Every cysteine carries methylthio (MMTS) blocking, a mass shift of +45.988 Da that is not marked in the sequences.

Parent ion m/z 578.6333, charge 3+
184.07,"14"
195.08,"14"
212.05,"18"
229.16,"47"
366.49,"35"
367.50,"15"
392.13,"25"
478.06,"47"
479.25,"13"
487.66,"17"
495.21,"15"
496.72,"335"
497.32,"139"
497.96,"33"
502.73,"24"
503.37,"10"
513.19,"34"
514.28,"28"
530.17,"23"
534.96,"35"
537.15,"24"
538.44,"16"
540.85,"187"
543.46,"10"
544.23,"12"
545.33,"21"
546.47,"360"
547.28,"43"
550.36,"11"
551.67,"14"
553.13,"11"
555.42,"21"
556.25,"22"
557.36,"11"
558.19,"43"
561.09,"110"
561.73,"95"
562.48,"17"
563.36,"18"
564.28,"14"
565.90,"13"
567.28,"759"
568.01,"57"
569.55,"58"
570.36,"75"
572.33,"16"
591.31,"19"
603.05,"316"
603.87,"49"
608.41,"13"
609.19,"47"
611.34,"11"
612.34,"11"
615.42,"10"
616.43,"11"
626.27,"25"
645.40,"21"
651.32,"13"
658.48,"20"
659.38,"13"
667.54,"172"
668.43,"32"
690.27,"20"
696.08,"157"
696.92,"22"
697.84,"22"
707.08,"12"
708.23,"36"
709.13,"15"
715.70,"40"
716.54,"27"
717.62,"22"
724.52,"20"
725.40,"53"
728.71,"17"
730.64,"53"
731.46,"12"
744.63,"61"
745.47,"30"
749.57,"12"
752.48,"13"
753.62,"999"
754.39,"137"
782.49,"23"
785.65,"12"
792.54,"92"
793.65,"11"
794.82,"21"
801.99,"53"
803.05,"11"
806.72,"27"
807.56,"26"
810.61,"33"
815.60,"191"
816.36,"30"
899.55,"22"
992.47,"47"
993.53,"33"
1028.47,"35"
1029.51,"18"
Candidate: NNN[+0.9840]GEIVPLHVQVGDK
Certainty: high
Runners-up: n/a
Modified residues: deamidation on N3; Monoisotopic mass: 1732.8744 Da; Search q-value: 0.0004; From protein: 10 kDa heat shock protein, mitochondrial (BEMITA_LOCUS8462, A0A9P0AEP9); Neutral mass: 1732.878 Da; Stretches of unproven order: I6-V7, P8-L9, V11-K16
Peak assignments: 229.16 = b2 | 496.72 = y9++ | 513.19 = b5-NH3 | 530.17 = b5 | 540.85 = y15+++ | 545.33 = b10++ | 546.47 = y5 or y10++ | 603.05 = y11++ | 626.27 = b6-NH3 | 645.40 = y6 | 667.54 = y12++ | 696.08 = y13++ | 725.40 = b7-NH3 | 753.62 = y14++ | 782.49 = y7 | 810.61 = y15++ | 992.47 = y9 | 993.53 = y9 iso1

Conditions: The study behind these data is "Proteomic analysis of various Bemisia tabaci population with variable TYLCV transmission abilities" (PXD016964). Species: Bemisia tabaci. The sample: material: whole adult insects; medium: cotton seedlings. Digestion: trypsin. The experiment used LTQ Orbitrap Velos as its mass spectrometer. Expect fragment mass errors of up to 0.5 m/z.